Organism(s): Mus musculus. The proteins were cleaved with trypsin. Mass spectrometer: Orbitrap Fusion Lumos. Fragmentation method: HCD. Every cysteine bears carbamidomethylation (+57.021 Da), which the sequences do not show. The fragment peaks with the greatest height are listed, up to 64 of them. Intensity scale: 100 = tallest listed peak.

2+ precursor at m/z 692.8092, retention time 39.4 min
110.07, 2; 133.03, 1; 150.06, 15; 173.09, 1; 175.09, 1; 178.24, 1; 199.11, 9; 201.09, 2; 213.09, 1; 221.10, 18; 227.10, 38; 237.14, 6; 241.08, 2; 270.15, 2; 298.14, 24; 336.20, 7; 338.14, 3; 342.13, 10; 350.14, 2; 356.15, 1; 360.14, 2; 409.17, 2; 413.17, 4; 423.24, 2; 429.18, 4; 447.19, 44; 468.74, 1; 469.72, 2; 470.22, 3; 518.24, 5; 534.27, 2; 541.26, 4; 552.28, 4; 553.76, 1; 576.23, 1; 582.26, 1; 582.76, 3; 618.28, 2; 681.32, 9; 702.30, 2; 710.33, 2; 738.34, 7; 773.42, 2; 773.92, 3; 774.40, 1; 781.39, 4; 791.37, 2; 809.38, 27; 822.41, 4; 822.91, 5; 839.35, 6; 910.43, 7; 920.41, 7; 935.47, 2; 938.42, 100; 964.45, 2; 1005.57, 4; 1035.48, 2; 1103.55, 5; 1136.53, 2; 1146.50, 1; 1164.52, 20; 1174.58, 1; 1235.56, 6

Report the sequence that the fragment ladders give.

The precursor m/z of 692.8092 at charge 2+ translates to a neutral mass of 1383.604 Da.

y ions read from the C-terminal end; the starting point is water plus a proton (19.018):
y1 150.06: +131.04 = M
y2 221.10: +71.04 = A
y3 350.14: +129.04 = E
y4 447.19: +97.05 = P
Gap from the last y ion to MH+: 937.42 = residues left unassigned

The b-ion series, read from the N-terminus, with a start of 1.007 (one proton):
b2 237.14: +236.13 = a gap (could be H + V, in either order)
b3 336.20: +99.06 = V
b4 423.24: +87.04 = S
b5 552.28: +129.04 = E
b6 681.32: +129.04 = E
b7 738.34: +57.02 = G
b8 809.38: +71.04 = A
b9 938.42: +129.04 = E
b10 1035.48: +97.06 = P
b11 1164.52: +129.04 = E
b12 1235.56: +71.04 = A
Last b -> MH+ - H2O (whole peptide): 131.04 = M

These singly charged ions give only part of the sequence: {236.13}VSEEGAEPEAM.

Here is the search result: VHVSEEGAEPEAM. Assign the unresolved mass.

VH weighs 236.127, for the gap of 236.13.
The whole peptide comes to 1383.598 Da, against 1383.604 measured.

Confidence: high, 99%
Marked peaks: 150.06 = y1 +M | 221.10 = y2 +A | 350.14 = y3 +E | 447.19 = y4 +P | 237.14 = b2 +VH | 336.20 = b3 +V | 423.24 = b4 +S | 552.28 = b5 +E | 681.32 = b6 +E | 738.34 = b7 +G | 809.38 = b8 +A | 938.42 = b9 +E | 469.72 = b9++ | 1035.48 = b10 +P | 518.24 = b10++ | 1164.52 = b11 +E | 582.76 = b11++ | 1235.56 = b12 +A | 618.28 = b12++ | 429.18 = y4-H2O | 534.27 = b5-H2O | 791.37 = b8-H2O | 920.41 = b9-H2O | 781.39 = a8 | 910.43 = a9 | 1136.53 = a11 | 173.09 = int. AE-CO | 199.11 = int. EP-CO | 201.09 = int. AE | 227.10 = int. EP | 298.14 = int. AEP | 338.14 = int. EPE-H2O | 356.15 = int. EPE | 110.07 = Imm-H